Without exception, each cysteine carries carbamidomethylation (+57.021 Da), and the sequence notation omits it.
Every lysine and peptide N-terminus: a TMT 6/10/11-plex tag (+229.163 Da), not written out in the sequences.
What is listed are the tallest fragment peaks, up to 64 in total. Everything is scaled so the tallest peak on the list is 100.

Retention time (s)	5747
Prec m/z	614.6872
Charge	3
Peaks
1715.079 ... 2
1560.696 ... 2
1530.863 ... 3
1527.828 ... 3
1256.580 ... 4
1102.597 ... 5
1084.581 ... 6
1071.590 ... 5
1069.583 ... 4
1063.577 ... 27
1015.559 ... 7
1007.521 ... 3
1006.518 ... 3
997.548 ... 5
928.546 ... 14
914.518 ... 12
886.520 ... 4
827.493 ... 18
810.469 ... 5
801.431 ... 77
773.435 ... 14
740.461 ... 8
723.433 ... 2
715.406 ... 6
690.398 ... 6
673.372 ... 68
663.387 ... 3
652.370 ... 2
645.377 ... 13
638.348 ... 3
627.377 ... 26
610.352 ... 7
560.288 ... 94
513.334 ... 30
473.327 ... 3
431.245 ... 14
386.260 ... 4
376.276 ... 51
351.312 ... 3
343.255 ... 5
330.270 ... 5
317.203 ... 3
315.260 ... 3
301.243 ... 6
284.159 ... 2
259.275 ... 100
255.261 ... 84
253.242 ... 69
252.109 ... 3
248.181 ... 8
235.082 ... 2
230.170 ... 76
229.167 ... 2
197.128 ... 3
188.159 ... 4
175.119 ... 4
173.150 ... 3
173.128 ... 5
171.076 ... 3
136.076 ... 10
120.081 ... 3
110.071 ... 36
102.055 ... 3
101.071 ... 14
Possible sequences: {"SNELQLTSLNHK": 0.99}
Modified residues: only the fixed ones | Formula: C74[13C]8H138N20[15N]2O25 | Theoretical neutral mass: 1841.0413 Da | Error: -0.8 ppm | Share of listed intensity explained: 60% | Backbone bonds with an ion: 11 of 11 | Residues whose order the peaks leave open: none
Matched peaks: 101.071 is imm(Q); 102.055 is imm(E); 110.071 is imm(H); 230.170 is intact tag; 252.109 is int NH; 317.203 is b(1)+; 376.276 is y(1)+; 431.245 is b(2)+; 513.334 is y(2)+; 560.288 is b(3)+; 610.352 is y(3)-NH3+; 627.377 is y(3)+; 645.377 is a(4)+; 673.372 is b(4)+; 723.433 is y(4)-NH3+; 740.461 is y(4)+; 773.435 is a(5)+; 801.431 is b(5)+; 810.469 is y(5)-NH3+; 827.493 is y(5)+; 886.520 is a(6)+; 914.518 is b(6)+; 928.546 is y(6)+; 997.548 is b(7)-H2O+; 1015.559 is b(7)+; 1084.581 is b(8)-H2O+; 1102.597 is b(8)+

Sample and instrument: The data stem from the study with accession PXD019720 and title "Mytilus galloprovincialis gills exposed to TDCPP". This one is from Mytilus galloprovincialis. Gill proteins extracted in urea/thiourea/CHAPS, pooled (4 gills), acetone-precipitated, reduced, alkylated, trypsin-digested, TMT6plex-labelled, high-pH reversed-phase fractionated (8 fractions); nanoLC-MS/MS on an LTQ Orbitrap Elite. Protease for the digest: trypsin. These spectra were measured on LTQ Orbitrap Elite.